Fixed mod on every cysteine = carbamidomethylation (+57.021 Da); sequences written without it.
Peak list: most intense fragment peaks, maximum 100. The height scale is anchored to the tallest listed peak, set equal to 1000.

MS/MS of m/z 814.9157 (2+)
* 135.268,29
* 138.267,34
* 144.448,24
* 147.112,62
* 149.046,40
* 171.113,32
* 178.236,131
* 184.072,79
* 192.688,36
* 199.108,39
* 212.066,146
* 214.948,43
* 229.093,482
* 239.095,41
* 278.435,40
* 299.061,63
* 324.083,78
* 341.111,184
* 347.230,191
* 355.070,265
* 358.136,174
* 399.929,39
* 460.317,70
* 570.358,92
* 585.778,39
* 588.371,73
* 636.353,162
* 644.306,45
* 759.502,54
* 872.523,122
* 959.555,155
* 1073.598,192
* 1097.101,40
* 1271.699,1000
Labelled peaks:
m/z 147.11: y1+ +K
m/z 347.23: y3+ +SI
m/z 460.32: y4+ +I
m/z 588.37: y5+ +Q
m/z 872.52: y8+ +NAV
m/z 959.56: y9+ +S
m/z 1073.60: y10+ +N
m/z 1271.70: y12+ +PT
m/z 636.35: y12++
m/z 229.09: b2+ +NN
m/z 358.14: b3+ +E
m/z 570.36: y5-H2O+
m/z 212.07: b2-NH3+
m/z 341.11: b3-NH3+
m/z 171.11: internal AV
m/z 199.11: internal PT
Matches:
1. NNEPTNSNAVQISIK (prob. 99%)
PTMs: none; Chemical formula: C67H113N21O26; Theoretical neutral mass: 1627.8166 Da; Precursor mass error: +0.2 ppm; Intensity explained: 74%; Cleavages seen: 9 of 14; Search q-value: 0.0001; Organism: Trichoplusia ni; Order not shown by the fragments: P4-T5, N8-V10, S13-I14

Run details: The study's record names Spodoptera frugiperda and Trichoplusia ni. Proteins were proteolysed with trypsin. The software merged each recognised isotope cluster into one peak at charge 1.